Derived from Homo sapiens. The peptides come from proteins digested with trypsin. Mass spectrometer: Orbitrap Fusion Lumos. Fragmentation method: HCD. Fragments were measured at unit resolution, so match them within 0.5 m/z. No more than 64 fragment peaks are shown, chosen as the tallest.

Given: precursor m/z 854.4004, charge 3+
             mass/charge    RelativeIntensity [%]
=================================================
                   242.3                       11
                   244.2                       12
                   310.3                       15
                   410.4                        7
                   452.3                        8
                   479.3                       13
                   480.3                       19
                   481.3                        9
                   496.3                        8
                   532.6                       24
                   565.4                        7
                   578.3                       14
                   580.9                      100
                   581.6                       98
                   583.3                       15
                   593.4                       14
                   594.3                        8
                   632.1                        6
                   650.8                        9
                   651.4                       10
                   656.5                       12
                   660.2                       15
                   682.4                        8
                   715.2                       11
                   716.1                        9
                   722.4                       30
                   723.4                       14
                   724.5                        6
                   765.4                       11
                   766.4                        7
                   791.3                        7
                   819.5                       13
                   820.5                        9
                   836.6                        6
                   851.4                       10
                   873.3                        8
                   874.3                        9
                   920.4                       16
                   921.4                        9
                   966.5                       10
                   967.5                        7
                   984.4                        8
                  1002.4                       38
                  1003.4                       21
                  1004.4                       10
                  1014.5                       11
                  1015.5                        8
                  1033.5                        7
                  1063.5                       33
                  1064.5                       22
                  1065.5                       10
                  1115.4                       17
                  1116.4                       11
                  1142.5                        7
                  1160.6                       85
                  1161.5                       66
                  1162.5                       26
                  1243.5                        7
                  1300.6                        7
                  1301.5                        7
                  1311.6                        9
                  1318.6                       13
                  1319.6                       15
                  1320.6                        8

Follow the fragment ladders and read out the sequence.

Neutral precursor mass: 2560.179 Da, from m/z 854.4004 at charge 3+.

For the y series, read from the C-terminus and start from water plus a proton (19.018):
y2 310.3: +291.3 = a gap that could be C(+57.02) + M, or K/Q + Y
y3 496.3: +186.0 = W
y4 583.3: +87.0 = S
y5 682.4: +99.1 = V
y6 819.5: +137.1 = H
y7 966.5: +147.0 = F
y8 1063.5: +97.0 = P
y9 1160.6: +97.1 = P
y11 1318.6: +158.0 = a gap that could be A + S, or G + T
Subtract the last y ion from the whole peptide (MH+): 1242.6 = unidentified residues

b series, reading in from the N-terminus, initial value a proton (1.007):
b(n) 244.2: +243.2 = a gap that could be D + K/Q, or E + N, or G + W, or R + S
b(n) 480.3: +236.1 = a gap that could be H + V
b(n) 593.4: +113.1 = L/I
b(n) 722.4: +129.0 = E
b(n) 873.3: +150.9 = unidentified residues
b(n) 1002.4: +129.1 = E
b(n) 1115.4: +113.0 = L/I
b(n) 1243.5: +128.1 = K/Q
b(n) 1300.6: +57.1 = G

Between the cleavages of b 1300.6 and y 1160.6, by the precursor mass: 101.0 = T

These steps get as far as [243.2 Da][236.1 Da]LE[150.9 Da]EL(K/Q)GTPPFHVSW[291.3 Da], leaving the gaps open. Leu and Ile weigh the same, so both are written L.

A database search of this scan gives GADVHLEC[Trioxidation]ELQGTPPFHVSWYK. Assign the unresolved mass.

243.2: GAD, 243.086 by calculation
236.1: VH, 236.127 by calculation
150.9: C[Trioxidation], 150.994 by calculation
291.3: YK, 291.158 by calculation
Calculated mass 2560.169 Da; observed 2560.179 Da.

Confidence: 90%
Fragment assignments: 244.2 [b3]; 310.3 [y2]; 410.4 [y6^2+]; 452.3 [a5]; 479.3 [y3-NH3]; 480.3 [b5]; 481.3 [b5 13C]; 496.3 [y3]; 580.9 [y9^2+]; 583.3 [y4]; 593.4 [b6]; 650.8 [b12^2+]; 660.2 [y11^2+]; 682.4 [y5]; 722.4 [b7]; 723.4 [b7 13C]; 819.5 [y6]; 873.3 [b8]; 920.4 [y15^2+]; 966.5 [y7]; 967.5 [y7 13C]; 984.4 [b9-H2O]; 1002.4 [b9]; 1003.4 [b9 13C]; 1033.5 [b19^2+]; 1063.5 [y8]; 1064.5 [y8 13C]; 1115.4 [b10]; 1116.4 [b10 13C]; 1142.5 [y9-H2O]; 1160.6 [y9]; 1161.5 [y9 13C]; 1243.5 [b11]; 1300.6 [b12]; 1318.6 [y11]